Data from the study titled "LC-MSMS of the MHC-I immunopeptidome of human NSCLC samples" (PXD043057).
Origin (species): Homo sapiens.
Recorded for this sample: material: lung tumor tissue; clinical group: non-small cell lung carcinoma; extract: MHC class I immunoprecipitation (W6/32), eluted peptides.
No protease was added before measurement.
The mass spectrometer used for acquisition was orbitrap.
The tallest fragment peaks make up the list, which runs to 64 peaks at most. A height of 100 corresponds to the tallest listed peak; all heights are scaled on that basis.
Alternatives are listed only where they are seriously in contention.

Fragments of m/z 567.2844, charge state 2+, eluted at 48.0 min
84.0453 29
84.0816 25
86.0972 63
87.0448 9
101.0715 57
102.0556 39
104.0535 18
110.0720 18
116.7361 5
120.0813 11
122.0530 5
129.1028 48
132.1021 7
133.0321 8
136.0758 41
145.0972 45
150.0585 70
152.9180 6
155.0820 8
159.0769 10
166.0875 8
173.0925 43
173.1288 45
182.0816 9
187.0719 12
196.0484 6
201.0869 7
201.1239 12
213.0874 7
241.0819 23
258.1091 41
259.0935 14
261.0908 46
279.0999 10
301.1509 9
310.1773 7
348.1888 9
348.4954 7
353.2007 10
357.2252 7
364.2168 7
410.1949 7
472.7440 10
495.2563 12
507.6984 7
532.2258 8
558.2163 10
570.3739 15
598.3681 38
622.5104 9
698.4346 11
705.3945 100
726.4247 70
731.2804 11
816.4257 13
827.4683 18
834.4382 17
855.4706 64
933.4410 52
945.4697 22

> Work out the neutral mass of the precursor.
1132.554 Da, obtained as 2 × (m/z − 1.00728).

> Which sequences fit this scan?
TVRQIQEEM
How sure: 0.99

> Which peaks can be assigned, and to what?
84.0453: imm(E-H2O)
86.0972: imm(L/I)
101.0715: imm(Q)
102.0556: imm(E)
104.0535: imm(M)
150.0585: y1
173.1288: a2
201.1239: b2
261.0908: y2-H2O
279.0999: y2
357.2252: b3
570.3739: a5
598.3681: b5
698.4346: a6
726.4247: b6
855.4706: b7
933.4410: y7

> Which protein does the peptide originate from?
Cell division cycle-associated protein 4 (CDCA4, Q9BXL8), residues 65 to 73.

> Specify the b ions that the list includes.
b2, b3, b5, b6 and b7.

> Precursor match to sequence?
Expected m/z 567.2846; deviation -0.4 ppm.

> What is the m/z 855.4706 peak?
The peak at m/z 855.4706 comes from b7, that is, the first 7 residues (TVRQIQE), charge 1+.